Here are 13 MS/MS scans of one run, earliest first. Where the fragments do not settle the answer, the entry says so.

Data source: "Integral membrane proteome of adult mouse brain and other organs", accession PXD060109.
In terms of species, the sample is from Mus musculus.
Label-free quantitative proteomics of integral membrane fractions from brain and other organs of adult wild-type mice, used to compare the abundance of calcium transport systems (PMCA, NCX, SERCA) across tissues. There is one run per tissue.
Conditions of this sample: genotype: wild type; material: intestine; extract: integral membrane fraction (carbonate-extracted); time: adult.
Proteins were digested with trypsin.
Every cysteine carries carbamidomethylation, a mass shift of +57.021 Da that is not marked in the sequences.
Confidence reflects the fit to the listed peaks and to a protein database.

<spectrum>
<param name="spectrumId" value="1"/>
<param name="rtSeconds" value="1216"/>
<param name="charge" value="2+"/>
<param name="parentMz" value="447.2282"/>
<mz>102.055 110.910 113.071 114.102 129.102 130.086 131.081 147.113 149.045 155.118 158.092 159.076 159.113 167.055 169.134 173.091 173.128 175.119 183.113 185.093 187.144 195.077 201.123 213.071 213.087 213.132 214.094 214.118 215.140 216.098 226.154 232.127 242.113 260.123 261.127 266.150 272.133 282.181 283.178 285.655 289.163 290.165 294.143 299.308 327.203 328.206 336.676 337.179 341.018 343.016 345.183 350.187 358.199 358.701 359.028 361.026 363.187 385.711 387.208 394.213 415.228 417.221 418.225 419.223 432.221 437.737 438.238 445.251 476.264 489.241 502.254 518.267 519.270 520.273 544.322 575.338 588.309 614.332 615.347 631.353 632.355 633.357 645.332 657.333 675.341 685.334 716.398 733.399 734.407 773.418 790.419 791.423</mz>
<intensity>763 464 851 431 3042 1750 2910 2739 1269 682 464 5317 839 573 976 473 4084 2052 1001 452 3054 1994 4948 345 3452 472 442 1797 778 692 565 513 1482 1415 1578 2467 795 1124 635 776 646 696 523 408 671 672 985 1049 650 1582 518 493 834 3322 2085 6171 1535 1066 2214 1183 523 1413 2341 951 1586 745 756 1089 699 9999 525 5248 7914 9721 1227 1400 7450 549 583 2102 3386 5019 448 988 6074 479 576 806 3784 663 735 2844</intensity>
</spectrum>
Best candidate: unknown

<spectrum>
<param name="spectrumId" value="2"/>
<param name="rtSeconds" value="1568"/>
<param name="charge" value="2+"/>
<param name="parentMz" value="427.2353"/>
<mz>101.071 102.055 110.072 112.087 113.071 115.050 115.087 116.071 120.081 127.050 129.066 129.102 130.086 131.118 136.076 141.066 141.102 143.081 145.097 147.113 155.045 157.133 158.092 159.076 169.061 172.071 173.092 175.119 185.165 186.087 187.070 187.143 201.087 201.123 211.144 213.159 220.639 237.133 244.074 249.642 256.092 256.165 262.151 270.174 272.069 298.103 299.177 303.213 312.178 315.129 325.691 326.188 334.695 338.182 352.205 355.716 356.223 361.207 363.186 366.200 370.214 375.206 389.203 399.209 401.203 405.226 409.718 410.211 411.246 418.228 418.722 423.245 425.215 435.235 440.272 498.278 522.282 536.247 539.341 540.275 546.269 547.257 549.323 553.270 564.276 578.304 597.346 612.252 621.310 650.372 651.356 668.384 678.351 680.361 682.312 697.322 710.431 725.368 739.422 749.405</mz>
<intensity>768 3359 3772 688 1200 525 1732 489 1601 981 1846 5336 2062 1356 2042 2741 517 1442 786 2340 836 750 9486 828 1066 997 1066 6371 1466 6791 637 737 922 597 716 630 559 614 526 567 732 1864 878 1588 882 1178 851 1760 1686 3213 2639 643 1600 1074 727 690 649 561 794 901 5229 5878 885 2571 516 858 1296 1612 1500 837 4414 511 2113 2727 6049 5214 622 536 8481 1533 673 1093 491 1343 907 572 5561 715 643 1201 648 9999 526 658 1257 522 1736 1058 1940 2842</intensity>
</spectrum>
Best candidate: none found
Some peaks fit a peptide that may have been co-isolated: AAIVVHSR [z=2] - b2 143.081, y1 175.119, b3 256.165, y2 262.151, y3 399.209, y4 498.278, y5 597.346, y6 710.431

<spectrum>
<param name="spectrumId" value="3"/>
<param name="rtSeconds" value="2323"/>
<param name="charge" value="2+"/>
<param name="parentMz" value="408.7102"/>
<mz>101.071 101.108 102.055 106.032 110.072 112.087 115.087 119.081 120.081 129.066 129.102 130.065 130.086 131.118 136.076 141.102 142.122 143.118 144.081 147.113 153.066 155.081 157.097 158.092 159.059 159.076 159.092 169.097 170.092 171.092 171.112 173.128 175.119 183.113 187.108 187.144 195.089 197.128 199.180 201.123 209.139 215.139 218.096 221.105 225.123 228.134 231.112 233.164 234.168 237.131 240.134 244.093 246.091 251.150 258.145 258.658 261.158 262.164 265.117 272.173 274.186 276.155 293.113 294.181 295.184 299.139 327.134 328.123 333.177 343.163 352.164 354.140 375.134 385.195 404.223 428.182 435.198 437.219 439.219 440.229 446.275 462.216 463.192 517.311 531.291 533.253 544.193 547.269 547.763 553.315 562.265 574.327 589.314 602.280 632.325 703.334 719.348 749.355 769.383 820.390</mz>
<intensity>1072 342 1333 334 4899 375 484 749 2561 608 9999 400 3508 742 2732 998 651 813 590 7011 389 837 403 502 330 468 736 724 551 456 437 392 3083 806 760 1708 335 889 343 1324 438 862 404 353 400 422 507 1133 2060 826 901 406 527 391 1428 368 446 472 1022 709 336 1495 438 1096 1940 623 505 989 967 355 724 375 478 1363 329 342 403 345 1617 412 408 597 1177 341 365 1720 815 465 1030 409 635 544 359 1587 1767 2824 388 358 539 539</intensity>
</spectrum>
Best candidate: unassigned
Some peaks fit a peptide that may have been co-isolated: LQDVHVAEGEK [z=3] - y1 147.113, y2 276.155, y3 333.177, y4 462.216, y5 533.253, y6 632.325, y7 769.383

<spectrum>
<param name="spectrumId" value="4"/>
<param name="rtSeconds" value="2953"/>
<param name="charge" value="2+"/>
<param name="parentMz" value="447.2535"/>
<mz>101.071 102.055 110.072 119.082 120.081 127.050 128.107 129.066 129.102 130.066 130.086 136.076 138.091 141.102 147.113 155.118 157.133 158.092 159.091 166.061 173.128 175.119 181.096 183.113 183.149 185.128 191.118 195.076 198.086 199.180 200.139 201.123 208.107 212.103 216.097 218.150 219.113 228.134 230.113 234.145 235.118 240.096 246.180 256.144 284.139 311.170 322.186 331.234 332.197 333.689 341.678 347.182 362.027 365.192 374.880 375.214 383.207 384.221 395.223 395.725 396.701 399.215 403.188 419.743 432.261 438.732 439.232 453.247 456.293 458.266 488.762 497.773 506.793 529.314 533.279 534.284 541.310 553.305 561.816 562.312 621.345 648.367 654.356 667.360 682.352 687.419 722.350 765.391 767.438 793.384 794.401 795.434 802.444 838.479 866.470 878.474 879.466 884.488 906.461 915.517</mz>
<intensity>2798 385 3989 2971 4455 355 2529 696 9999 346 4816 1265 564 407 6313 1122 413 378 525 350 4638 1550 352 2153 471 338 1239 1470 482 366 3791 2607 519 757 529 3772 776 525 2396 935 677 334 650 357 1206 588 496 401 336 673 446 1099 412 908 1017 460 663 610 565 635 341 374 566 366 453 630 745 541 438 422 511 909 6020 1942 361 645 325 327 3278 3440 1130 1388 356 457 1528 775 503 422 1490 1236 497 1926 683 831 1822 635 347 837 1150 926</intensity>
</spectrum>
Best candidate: NIHPWVK (more likely than not)
Peaks accounted for: [(147.113, "y1"), (246.180, "y2"), (432.261, "y3"), (529.314, "y4"), (333.689, "y5(2+)"), (228.134, "b2"), (365.192, "b3"), (129.102, "y1-H2O"), (130.086, "y1-NH3"), (347.182, "b3-H2O"), (200.139, "a2"), (383.207, "int. PWV"), (534.284, "int. IHPW"), (110.072, "H immonium"), (159.091, "W immonium")]

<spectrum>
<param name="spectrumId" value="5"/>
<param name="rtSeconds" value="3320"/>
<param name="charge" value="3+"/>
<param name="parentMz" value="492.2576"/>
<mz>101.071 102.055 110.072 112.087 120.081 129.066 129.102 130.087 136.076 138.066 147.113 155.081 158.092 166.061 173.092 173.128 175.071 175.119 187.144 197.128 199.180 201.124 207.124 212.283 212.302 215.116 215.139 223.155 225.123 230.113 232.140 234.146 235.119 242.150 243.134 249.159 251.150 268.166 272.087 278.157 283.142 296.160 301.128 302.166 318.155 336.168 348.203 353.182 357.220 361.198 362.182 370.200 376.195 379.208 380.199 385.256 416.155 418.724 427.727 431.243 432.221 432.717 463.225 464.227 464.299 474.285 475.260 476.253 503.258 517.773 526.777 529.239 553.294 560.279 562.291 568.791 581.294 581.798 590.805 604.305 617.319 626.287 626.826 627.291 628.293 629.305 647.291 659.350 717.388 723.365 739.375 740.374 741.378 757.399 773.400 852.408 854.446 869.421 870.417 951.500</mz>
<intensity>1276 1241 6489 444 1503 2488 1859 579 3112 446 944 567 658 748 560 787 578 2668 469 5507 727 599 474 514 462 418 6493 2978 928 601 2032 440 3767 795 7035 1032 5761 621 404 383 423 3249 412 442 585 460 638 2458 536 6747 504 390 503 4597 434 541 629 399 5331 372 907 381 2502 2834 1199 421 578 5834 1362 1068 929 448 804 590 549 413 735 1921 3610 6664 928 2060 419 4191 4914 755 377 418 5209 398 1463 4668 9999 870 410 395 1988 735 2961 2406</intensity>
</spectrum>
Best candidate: unknown

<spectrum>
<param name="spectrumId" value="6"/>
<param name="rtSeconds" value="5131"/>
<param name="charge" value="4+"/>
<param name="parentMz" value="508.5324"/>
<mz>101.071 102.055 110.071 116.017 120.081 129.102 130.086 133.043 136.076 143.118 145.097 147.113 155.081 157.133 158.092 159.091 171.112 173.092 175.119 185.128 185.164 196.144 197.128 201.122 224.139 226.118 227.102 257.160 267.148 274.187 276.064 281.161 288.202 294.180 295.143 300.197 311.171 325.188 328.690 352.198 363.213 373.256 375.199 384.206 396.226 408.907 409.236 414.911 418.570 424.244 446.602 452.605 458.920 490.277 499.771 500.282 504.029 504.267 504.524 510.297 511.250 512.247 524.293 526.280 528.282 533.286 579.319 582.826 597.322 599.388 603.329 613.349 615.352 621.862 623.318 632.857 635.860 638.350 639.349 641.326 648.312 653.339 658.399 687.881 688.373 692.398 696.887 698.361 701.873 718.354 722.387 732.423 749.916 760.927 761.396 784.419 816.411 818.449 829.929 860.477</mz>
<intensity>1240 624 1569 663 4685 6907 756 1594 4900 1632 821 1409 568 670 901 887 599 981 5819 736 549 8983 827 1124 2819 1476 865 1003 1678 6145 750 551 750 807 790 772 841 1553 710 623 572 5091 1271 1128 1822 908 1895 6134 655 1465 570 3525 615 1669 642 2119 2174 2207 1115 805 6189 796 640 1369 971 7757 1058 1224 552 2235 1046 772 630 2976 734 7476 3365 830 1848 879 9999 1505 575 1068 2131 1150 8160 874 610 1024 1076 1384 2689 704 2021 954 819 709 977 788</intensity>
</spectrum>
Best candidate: no confident match

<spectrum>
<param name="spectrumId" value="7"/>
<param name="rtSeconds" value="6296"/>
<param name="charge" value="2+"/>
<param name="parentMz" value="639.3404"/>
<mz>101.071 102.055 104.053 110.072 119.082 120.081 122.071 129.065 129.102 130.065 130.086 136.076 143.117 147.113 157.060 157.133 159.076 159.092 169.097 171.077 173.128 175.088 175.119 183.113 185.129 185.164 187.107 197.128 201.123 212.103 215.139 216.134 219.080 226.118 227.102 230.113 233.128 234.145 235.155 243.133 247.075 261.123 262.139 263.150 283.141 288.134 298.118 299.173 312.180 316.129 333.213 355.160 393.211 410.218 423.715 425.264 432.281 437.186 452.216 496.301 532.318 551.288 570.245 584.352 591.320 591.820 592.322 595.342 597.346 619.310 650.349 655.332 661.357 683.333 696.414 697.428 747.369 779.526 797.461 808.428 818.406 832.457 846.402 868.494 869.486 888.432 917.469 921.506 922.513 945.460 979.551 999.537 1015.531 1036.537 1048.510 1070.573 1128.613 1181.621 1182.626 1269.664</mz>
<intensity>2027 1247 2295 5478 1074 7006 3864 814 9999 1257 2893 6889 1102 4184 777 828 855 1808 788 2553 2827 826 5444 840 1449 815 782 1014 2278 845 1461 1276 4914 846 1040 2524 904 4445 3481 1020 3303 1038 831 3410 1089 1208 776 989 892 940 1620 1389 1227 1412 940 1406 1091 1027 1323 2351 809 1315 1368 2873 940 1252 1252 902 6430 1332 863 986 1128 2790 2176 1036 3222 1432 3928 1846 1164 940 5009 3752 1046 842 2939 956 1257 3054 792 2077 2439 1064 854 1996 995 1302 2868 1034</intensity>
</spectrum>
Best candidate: unknown

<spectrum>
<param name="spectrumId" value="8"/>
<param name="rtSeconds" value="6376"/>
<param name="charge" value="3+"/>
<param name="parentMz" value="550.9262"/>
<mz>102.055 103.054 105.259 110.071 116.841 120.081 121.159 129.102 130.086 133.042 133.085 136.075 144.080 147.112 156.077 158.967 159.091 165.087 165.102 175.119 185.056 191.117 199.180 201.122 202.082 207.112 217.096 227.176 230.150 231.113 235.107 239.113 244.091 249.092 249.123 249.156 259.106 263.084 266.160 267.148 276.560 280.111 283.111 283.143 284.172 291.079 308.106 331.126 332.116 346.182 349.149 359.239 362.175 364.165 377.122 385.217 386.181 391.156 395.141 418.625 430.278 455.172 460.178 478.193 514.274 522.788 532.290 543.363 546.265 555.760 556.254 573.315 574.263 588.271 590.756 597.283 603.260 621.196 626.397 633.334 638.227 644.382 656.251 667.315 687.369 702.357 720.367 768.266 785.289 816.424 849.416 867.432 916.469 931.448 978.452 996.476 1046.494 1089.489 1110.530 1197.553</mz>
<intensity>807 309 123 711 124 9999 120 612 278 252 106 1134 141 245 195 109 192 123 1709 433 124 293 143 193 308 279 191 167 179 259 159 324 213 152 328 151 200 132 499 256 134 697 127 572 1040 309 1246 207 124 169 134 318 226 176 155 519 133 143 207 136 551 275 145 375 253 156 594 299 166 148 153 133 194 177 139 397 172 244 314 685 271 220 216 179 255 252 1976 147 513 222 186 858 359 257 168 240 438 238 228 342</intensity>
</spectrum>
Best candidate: unknown
Some peaks fit a peptide that may have been co-isolated: FCFSNEFSTFTHK [z=3] - y1 147.112, y2 284.172, b2 308.106, y3 385.217, b3 455.172, y4 532.290, y5 633.334, b5 656.251, y6 720.367, b6 785.289, y7 867.432, y8 996.476, y10 1197.553

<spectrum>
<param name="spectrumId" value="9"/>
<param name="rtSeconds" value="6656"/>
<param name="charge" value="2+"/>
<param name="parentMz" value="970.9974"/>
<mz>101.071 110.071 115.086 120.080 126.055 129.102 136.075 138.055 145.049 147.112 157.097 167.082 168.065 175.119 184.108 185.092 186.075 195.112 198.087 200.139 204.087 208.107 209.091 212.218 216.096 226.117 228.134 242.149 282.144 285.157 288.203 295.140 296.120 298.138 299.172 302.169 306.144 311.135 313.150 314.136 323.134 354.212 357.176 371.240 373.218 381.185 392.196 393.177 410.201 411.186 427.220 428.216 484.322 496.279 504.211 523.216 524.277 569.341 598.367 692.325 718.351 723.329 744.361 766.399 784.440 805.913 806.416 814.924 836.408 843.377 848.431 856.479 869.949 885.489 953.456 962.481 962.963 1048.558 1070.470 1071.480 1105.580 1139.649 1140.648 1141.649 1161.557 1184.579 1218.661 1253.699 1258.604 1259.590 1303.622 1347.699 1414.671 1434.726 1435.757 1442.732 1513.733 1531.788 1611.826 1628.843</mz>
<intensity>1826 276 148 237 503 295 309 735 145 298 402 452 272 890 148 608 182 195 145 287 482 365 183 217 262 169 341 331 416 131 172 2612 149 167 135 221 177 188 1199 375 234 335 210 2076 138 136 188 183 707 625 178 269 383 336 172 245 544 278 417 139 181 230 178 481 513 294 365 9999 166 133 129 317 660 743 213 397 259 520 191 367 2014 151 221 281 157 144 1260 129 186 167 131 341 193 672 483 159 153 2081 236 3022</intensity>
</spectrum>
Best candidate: no reliable match

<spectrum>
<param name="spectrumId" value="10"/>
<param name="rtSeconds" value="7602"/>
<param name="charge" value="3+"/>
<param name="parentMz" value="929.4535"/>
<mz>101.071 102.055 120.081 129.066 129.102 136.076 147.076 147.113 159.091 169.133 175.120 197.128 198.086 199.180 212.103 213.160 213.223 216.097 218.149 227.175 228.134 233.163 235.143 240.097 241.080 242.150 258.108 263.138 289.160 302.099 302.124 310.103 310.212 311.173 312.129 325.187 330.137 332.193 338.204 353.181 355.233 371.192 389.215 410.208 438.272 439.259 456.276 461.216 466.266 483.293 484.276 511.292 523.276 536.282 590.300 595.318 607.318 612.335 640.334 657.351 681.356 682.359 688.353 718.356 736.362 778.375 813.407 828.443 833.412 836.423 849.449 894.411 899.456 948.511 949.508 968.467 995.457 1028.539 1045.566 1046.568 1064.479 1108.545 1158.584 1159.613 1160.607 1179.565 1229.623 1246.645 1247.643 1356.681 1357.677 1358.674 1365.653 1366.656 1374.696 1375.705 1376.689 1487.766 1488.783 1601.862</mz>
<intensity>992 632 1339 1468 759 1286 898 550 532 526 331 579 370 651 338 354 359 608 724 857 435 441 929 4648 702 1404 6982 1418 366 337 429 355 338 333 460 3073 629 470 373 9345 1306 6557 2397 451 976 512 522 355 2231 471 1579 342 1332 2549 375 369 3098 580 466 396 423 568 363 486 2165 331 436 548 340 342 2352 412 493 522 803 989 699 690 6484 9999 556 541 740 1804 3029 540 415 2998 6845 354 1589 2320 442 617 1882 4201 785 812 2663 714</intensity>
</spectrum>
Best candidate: VYFLNNTPCALQWAITNEQPHGGR (highly likely)
Peaks accounted for: [(175.120, "y1"), (289.160, "y3"), (523.276, "y5"), (894.411, "y8"), (995.457, "y9"), (1108.545, "y10"), (1179.565, "y11"), (590.300, "y11(2+)"), (1365.653, "y12"), (263.138, "b2"), (410.208, "b3"), (235.143, "a2"), (101.071, "Q immonium"), (102.055, "E immonium"), (120.081, "F immonium"), (136.076, "Y immonium"), (159.091, "W immonium"), (1366.656, "y12 iso1")]
Probably mixed in: EQLLQSNPVLEAFGNAK [z=2] - y1 147.113, y2 218.149, b2 258.108, y3 332.193, b3 371.192, y4 389.215, b4 484.276, y5 536.282, y6 607.318, b5 612.335, y7 736.362, b7 813.407, y9 948.511, y10 1045.566, y13 1374.696

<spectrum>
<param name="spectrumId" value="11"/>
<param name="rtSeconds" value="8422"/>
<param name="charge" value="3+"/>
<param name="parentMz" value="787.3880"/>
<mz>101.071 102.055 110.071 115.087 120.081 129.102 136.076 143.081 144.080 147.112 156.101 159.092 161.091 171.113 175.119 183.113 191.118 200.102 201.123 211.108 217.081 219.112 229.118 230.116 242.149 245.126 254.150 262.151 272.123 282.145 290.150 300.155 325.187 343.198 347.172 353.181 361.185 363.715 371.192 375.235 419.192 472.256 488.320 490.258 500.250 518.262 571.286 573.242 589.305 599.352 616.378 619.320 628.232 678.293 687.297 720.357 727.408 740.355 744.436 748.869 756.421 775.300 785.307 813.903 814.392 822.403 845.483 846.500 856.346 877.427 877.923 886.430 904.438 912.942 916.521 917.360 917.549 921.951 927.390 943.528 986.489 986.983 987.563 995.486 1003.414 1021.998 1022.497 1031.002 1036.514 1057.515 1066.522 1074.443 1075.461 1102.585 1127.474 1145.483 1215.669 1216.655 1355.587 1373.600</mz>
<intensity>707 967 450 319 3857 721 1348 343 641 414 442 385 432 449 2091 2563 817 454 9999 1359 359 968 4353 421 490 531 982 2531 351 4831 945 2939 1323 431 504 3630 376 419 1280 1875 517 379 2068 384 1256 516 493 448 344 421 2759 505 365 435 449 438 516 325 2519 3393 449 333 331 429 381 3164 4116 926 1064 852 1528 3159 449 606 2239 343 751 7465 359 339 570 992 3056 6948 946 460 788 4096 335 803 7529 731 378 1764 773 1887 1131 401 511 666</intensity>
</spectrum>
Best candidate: none found

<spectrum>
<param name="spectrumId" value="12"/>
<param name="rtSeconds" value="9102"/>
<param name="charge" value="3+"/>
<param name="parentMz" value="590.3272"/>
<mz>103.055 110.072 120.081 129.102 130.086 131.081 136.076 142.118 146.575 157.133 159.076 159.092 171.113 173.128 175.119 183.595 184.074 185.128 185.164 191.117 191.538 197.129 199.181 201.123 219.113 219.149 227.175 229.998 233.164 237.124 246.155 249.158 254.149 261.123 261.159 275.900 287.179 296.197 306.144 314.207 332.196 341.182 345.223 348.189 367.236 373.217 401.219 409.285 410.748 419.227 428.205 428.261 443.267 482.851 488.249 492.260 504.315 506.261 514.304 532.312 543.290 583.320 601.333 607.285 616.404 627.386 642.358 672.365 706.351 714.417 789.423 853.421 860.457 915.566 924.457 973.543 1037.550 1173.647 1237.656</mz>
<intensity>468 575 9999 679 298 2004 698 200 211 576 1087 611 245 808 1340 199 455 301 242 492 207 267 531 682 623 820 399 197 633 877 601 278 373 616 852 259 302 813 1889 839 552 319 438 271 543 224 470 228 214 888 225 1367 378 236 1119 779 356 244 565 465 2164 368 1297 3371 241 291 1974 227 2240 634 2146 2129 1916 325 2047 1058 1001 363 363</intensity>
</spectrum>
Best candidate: no confident match

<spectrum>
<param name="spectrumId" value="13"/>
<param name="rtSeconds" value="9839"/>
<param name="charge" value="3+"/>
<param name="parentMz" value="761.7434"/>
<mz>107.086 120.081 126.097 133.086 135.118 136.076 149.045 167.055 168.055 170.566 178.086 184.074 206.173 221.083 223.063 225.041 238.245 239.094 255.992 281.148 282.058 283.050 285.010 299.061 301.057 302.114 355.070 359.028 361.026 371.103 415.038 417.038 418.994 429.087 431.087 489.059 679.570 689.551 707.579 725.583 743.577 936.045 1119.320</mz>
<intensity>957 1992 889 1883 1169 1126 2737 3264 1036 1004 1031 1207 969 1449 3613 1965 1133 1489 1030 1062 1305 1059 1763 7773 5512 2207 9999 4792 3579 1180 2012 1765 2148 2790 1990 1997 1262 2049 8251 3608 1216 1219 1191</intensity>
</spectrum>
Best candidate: unknown